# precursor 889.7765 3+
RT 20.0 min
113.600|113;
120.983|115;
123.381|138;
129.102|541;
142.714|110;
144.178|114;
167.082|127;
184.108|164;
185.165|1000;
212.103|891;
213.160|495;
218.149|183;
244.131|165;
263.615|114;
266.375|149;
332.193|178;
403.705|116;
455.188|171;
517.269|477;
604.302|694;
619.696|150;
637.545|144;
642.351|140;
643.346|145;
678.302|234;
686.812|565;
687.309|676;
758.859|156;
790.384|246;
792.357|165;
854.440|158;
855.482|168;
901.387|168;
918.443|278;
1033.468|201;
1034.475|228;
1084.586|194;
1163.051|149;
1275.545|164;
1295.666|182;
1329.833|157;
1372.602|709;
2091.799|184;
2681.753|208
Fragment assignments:
129.102  y1-H2O
184.108  int(PN-CO)
185.165  a2
212.103  int(PN)
213.160  b2
218.149  y2
332.193  y3
455.188  int(PNQD)
517.269  y5
604.302  y6
678.302  y12-NH3 2+
686.812  y12 2+
687.309  y12 2+ isotope
790.384  y7
792.357  y14 2+
855.482  b8
918.443  y8
1033.468  y9
1034.475  y9 isotope
1084.586  b10
1372.602  y12
What it could be:
  LVEGKSQIQTPNPNQDQWSGQNAK	high
Modified residues: none; Monoisotopic mass: 2666.3049 Da; Error: +1.1 ppm; Backbone bonds with an ion: 11 of 23; Protein match: Semenogelin-2 (SEMG2, Q02383); Position in protein: 501-524; Species: Homo sapiens; Order taken from the database: L1-V2, E3-I8, Q9-T10, P11-N12, P13-Q15, G20-Q21, A23-K24

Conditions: Sample origin: Homo sapiens. The sample: material: ejaculated spermatozoa. The proteins had been digested by trypsin. These are HCD spectra.